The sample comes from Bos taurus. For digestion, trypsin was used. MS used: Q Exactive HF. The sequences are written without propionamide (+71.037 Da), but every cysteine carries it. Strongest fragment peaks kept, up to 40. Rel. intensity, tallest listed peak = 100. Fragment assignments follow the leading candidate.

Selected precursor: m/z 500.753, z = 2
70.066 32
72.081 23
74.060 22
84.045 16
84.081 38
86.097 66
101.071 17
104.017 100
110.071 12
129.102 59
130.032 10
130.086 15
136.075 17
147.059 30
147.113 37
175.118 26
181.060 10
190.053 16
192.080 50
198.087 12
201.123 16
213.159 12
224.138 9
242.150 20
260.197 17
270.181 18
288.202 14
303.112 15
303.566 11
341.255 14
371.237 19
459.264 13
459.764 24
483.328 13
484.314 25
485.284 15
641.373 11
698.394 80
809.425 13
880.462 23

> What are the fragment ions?
* 698.394 = y7
* 70.066 = imm P
* 147.059 = a1
* 175.118 = y1
* 72.081 = imm V
* 371.237 = y3
* 101.071 = imm Q
* 84.045 = imm Q-NH3
* 485.284 = y4
* 303.112 = b2
* 809.425 = y8-NH3
* 641.373 = y6

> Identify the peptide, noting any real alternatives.
CQGGVNPVR
Match confidence: 0.99
Lower-ranked matches: none

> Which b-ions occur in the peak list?
b2.